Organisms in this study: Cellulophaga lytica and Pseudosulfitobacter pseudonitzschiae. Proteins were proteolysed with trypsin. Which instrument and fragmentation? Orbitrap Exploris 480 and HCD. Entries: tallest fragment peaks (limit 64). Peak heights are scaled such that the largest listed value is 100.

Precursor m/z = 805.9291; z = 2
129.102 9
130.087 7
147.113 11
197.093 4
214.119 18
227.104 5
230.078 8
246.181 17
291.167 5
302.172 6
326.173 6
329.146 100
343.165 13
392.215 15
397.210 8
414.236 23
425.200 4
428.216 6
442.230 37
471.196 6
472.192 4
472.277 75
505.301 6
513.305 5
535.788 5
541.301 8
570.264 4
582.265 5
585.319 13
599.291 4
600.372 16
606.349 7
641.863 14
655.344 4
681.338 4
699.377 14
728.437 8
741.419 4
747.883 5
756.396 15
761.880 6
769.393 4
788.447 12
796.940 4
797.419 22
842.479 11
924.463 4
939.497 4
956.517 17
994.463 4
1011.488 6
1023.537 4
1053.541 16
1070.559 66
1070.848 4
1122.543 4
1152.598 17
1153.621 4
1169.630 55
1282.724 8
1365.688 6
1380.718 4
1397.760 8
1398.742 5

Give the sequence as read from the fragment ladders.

A neutral mass of 1609.844 Da follows from the precursor at m/z 805.9291 with charge 2+.

y series, C-terminal residue first, counted from water plus a proton (19.018):
y1 147.113: +128.095 = K
y2 246.181: +99.068 = V
y4 472.277: +226.096 = maybe E + P; order not shown
y5 600.372: +128.095 = K
y6 728.437: +128.065 = Q
y7 842.479: +114.042 = N
y8 956.517: +114.038 = N
y9 1070.559: +114.042 = N
y10 1169.630: +99.071 = V
y11 1282.724: +113.094 = L/I
y12 1397.760: +115.036 = D
The whole peptide (MH+) lies 213.09 above the last y ion, matching an unread stretch

Stepping through the b ions from the N-terminus, beginning from a proton (1.007):
b2 214.119: +213.112 = maybe G + R, or N + V; order not shown
b3 329.146: +115.027 = D
b4 442.230: +113.084 = L/I
b5 541.301: +99.071 = V
b6 655.344: +114.043 = N
b7 769.393: +114.049 = N
b9 1011.488: +242.095 = maybe N + Q; order not shown
b(n) 1365.688: +354.200 = an unread stretch
Last b ion to MH+ minus water: 227.15 = maybe A + R, or K + V; order not shown

The steps fix [213.112]DLVNNNQK[226.096]VK, where a mass stands for residues that they leave open. I and L are not distinguished.

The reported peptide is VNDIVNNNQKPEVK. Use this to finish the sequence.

VN weighs 213.111, for the gap of 213.112.
PE weighs 226.095, for the gap of 226.096.
Whole peptide: calculated 1609.842 Da, measured 1609.844.

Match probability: 99%
Fragment assignments: 129.102 -> y1-H2O, 130.087 -> y1-NH3, 147.113 -> y1, 197.093 -> b2-NH3, 214.119 -> b2, 227.104 -> PE internal, 230.078 -> ND internal, 246.181 -> y2, 326.173 -> PEV internal, 329.146 -> b3, 343.165 -> NDI internal, 414.236 -> a4, 425.200 -> b4-NH3, 442.230 -> b4, 471.196 -> NNNQ internal, 472.277 -> y4, 513.305 -> a5, 535.788 -> y9²⁺, 541.301 -> b5, 585.319 -> y10²⁺, 600.372 -> y5, 641.863 -> y11²⁺, 655.344 -> b6, 699.377 -> y12²⁺, 728.437 -> y6, 747.883 -> y13-NH3²⁺, 756.396 -> y13²⁺, 769.393 -> b7, 797.419 -> precursor-NH3²⁺, 842.479 -> y7, 939.497 -> y8-NH3, 956.517 -> y8, 994.463 -> b9-NH3, 1011.488 -> b9, 1053.541 -> y9-NH3, 1070.559 -> y9, 1122.543 -> b10-NH3, 1152.598 -> y10-NH3, 1169.630 -> y10, 1282.724 -> y11, 1365.688 -> b12, 1380.718 -> y12-NH3, 1397.760 -> y12